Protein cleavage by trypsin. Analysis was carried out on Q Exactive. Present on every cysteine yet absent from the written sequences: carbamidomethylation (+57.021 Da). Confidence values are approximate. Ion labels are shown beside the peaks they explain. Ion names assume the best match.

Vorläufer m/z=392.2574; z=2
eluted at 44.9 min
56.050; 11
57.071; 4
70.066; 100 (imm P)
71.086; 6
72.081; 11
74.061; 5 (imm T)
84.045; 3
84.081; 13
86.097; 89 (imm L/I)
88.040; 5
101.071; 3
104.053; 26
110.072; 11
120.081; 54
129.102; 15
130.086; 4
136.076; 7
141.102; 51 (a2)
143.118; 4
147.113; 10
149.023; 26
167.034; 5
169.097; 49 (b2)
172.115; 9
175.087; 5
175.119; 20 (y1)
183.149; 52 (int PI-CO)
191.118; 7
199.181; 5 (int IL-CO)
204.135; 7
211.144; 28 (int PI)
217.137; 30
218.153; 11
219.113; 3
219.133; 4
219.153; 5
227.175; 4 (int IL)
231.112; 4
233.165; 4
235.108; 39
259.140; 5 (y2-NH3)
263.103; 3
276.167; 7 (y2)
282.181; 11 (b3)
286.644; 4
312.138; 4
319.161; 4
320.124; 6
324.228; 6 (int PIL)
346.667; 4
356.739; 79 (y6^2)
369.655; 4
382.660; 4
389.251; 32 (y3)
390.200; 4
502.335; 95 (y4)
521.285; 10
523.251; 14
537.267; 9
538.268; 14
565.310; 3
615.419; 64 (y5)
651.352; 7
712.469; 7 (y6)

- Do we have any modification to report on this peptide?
  No, nothing to report.

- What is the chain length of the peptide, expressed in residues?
  It contains 7 residues.

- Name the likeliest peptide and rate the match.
  1. APILITR: 0.99

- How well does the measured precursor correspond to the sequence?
  Referenced to the computed m/z of 392.2580, the error is -1.5 ppm.

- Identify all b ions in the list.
  b2 and b3.

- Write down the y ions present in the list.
  y1, y2, y3, y4, y5 and y6.

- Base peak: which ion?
  m/z 70.066 represents imm P, namely the immonium ion of proline.